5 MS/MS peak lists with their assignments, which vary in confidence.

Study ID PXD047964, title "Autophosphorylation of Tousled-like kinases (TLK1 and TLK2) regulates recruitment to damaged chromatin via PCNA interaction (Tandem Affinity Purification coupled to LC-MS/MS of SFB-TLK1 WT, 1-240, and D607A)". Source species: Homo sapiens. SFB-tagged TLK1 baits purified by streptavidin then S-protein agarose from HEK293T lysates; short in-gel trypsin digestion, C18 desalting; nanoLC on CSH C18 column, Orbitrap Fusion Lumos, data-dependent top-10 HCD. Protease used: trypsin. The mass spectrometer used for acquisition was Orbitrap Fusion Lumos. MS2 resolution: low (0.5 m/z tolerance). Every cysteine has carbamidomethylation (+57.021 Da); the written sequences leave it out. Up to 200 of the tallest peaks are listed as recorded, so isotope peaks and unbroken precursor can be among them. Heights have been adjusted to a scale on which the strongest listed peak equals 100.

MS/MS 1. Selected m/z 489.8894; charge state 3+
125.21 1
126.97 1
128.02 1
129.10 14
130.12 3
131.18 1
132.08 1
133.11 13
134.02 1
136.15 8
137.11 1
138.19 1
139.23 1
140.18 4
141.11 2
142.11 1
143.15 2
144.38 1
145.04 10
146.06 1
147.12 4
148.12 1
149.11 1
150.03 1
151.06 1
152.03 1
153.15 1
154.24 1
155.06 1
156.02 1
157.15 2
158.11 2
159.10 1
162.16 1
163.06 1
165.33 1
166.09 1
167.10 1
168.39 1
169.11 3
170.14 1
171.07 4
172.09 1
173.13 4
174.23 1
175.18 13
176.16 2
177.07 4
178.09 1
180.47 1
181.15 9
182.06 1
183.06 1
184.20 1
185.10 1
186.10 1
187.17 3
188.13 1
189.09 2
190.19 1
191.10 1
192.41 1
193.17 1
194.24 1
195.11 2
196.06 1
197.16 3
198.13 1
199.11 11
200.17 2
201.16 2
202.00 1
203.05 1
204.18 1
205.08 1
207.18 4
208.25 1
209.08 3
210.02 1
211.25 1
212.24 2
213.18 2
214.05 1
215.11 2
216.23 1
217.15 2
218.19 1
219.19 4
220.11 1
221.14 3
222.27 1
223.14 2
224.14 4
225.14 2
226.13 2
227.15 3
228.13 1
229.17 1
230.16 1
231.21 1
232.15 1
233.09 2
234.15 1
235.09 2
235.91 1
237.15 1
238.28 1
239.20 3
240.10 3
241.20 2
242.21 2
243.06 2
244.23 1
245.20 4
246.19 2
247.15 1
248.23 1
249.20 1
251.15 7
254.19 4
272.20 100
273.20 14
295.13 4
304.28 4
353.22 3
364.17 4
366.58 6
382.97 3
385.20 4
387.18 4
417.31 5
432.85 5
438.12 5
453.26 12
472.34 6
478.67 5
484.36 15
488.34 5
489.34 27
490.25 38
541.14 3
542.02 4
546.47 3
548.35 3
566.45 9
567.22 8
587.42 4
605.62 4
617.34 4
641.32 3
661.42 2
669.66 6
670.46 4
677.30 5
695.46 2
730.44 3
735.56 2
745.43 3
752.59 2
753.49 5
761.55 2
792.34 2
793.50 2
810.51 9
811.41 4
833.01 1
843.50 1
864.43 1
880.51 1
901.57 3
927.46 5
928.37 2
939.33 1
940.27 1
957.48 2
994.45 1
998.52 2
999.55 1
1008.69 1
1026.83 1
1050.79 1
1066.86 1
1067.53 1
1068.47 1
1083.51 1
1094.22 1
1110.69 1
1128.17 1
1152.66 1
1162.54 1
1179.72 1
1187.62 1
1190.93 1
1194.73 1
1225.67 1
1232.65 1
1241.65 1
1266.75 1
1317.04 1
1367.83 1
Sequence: EGAM[Oxidation]D[Dehydrated]ELHSLDPR (60%) / EGAM[Oxidation]DE[Dehydrated]LHSLDPR (20%)
The site of the modification is ambiguous.
Assignments (first sequence): 272.20 y2, 175.18 y1, 587.42 y5, 254.19 y2-H2O, 641.32 y11++, 240.10 b3-H2O, 187.17 b2, 169.11 b2-H2O, 157.15 y1-H2O

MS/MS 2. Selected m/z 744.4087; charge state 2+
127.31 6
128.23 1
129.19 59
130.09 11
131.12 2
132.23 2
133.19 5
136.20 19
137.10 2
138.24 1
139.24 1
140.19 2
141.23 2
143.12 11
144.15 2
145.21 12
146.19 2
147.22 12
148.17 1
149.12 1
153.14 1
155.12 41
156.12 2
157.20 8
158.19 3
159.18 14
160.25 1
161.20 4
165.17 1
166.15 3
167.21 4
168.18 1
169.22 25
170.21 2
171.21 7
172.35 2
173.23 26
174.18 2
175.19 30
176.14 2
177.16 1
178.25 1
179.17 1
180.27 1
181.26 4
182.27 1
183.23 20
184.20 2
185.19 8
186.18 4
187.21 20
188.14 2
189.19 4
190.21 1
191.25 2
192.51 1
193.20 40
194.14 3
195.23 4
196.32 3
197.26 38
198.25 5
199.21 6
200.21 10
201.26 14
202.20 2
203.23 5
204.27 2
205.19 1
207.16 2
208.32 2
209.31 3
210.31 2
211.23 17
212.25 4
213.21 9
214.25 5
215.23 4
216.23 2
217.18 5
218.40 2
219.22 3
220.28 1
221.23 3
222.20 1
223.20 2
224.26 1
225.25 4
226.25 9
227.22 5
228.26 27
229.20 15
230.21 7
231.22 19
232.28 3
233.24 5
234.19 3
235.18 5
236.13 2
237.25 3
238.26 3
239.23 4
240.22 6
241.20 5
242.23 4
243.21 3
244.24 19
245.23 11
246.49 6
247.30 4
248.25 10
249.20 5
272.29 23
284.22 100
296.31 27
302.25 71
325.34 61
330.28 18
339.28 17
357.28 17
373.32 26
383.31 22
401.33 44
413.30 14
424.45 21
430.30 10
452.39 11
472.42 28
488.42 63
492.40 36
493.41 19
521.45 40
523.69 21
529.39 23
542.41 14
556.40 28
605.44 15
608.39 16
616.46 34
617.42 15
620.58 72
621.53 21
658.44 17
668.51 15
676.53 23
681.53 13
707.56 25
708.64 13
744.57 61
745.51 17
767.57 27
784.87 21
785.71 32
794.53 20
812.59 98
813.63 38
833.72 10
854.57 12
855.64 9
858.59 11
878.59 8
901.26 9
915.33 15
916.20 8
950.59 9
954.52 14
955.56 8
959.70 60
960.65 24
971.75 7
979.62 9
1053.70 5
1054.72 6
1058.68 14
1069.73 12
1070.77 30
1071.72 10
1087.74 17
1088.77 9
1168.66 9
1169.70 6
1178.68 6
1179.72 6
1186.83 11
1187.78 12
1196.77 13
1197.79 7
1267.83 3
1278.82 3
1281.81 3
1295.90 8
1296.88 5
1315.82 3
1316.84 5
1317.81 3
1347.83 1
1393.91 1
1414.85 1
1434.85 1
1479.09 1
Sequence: ATEVQFPVKPVVSS (99%)
Assignments: 284.22 b3-H2O, 812.59 y8, 302.25 b3, 488.42 y5, 959.70 y9, 401.33 b4, 155.12 b2-H2O, 193.20 y2, 813.63 y8 isotope, 616.46 y6, 175.19 y2-H2O, 173.23 b2, 373.32 a4 or y4-H2O, 960.65 y9 isotope, 676.53 b6, 529.39 b5, 383.31 b4-H2O, 658.44 b6-H2O, 1087.74 y10, 617.42 y6 isotope, 1196.77 b11, 854.57 b8-H2O, 1069.73 y10-H2O or a10, 145.21 a2, 1186.83 y11, 1088.77 y10 isotope, 855.64 b8-H2O isotope, 1295.90 b12, 1197.79 b11 isotope, 1178.68 b11-H2O, 1296.88 b12 isotope, 1315.82 y12, 1278.82 b12-NH3, 1267.83 a12

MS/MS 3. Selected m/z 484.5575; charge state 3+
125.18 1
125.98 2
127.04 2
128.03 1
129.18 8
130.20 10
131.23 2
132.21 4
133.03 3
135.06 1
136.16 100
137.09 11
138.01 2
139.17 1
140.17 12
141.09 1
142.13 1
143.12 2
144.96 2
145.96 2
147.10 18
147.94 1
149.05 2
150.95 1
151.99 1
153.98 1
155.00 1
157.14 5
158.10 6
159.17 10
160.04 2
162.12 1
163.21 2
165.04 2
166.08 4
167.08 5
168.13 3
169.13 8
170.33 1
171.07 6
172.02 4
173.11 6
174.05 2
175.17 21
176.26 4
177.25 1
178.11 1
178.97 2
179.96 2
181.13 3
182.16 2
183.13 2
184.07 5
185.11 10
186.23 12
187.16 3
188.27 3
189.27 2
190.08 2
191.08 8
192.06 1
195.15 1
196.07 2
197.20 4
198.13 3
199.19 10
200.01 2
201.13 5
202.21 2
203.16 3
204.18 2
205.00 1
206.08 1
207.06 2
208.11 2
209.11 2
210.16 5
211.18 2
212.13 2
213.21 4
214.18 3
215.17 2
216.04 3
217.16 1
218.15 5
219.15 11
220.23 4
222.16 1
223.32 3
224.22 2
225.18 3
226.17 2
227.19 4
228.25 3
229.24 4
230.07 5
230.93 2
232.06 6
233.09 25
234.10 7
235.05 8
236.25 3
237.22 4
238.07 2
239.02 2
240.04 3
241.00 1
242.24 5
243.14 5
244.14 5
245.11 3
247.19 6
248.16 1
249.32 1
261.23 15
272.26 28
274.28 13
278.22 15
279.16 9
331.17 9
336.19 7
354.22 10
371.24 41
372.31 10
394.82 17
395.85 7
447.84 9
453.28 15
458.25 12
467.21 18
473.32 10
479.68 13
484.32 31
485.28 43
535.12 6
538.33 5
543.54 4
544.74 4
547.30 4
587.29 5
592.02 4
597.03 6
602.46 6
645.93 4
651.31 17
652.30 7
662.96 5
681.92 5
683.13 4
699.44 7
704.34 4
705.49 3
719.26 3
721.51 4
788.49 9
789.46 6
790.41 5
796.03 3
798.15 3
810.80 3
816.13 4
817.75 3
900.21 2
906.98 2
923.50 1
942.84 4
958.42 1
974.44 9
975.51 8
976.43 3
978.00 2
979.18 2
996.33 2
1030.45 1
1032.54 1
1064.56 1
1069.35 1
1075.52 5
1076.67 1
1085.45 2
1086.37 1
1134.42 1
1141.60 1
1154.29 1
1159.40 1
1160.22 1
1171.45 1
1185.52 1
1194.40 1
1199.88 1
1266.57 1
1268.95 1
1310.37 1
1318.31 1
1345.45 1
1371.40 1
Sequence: unknown

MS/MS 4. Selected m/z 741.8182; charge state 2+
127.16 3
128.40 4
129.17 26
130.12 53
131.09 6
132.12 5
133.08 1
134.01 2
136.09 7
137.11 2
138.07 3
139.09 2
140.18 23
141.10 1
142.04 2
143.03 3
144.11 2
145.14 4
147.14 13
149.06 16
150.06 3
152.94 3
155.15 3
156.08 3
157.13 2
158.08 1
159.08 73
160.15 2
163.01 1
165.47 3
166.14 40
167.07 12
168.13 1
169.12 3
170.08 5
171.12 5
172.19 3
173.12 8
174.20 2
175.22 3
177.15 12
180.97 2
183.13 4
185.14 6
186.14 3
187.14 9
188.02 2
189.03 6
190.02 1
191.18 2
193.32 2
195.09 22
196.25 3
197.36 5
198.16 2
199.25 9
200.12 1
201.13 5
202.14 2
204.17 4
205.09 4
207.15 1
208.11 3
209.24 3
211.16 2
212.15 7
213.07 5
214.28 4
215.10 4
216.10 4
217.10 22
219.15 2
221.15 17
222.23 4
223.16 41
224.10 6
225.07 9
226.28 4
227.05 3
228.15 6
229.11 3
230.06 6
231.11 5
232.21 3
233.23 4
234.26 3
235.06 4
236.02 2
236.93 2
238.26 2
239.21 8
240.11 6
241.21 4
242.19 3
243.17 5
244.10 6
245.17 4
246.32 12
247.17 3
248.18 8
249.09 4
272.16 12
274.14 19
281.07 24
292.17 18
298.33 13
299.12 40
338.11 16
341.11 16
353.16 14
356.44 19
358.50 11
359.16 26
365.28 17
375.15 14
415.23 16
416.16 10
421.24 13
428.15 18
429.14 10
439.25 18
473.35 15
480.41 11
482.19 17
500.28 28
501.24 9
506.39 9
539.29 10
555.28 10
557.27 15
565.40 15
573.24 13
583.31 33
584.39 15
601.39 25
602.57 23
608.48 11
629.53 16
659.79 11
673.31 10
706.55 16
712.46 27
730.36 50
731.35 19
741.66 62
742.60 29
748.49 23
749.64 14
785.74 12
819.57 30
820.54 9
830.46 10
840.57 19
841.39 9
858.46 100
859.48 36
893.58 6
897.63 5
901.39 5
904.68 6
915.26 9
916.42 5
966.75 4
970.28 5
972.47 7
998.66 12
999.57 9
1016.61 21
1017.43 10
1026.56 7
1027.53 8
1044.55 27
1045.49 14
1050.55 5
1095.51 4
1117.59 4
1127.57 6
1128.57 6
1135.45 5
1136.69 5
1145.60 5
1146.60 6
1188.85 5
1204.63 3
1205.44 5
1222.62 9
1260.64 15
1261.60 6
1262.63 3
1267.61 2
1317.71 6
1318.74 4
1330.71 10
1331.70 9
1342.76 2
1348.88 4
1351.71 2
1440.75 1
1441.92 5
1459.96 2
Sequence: HGASFTEQWTDGF (99%)
Assignments: 858.46 b8, 159.08 imm. W, 730.36 b7, 223.16 y2, 166.14 y1, 859.48 b8 isotope, 583.31 b6-H2O, 500.28 b5, 1044.55 b9, 601.39 b6, 195.09 b2, 731.35 b7 isotope, 439.25 y4, 482.19 b5-H2O, 338.11 y3, 1260.64 b11, 584.39 b6-H2O isotope, 1045.49 b9 isotope, 353.16 b4, 421.24 y4-H2O, 177.15 b2-H2O, 830.46 a8, 501.24 b5 isotope, 248.18 b3-H2O, 1027.53 b9-NH3, 1026.56 b9-H2O, 1127.57 b10-H2O, 1261.60 b11 isotope, 1317.71 b12, 1145.60 b10, 1117.59 a10, 1318.74 b12 isotope

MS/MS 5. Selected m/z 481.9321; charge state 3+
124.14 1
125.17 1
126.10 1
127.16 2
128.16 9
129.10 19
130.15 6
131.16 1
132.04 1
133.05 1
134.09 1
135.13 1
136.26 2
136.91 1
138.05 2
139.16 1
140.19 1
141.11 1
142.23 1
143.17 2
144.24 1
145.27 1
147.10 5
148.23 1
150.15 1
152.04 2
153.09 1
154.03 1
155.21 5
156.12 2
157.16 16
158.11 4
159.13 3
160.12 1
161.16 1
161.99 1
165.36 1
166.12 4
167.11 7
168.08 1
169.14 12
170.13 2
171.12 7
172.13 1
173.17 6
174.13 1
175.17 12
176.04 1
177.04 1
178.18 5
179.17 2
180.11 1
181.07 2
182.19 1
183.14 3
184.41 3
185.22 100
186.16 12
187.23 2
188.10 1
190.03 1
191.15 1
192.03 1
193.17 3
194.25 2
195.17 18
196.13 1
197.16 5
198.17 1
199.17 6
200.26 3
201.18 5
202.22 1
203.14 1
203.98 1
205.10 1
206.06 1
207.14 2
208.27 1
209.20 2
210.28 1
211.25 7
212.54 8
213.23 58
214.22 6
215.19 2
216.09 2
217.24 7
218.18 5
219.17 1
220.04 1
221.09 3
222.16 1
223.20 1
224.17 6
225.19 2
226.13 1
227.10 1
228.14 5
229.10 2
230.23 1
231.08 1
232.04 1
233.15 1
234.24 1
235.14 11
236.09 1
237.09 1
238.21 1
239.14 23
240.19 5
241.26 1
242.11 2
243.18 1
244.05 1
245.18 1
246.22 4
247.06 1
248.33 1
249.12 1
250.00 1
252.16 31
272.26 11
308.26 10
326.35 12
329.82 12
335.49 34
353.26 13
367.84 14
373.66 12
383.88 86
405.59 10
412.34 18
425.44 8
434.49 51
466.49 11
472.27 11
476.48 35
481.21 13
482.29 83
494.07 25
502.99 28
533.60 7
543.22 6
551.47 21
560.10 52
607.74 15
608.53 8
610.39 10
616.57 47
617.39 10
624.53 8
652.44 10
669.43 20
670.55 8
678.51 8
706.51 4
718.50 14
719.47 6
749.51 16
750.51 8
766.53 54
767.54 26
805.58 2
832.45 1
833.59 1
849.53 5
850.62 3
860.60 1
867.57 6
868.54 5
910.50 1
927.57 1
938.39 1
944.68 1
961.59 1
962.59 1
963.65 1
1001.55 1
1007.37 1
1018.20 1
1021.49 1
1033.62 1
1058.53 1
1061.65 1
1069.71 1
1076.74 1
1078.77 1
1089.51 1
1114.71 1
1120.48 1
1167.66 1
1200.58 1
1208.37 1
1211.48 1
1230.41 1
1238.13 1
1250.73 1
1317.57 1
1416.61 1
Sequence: unknown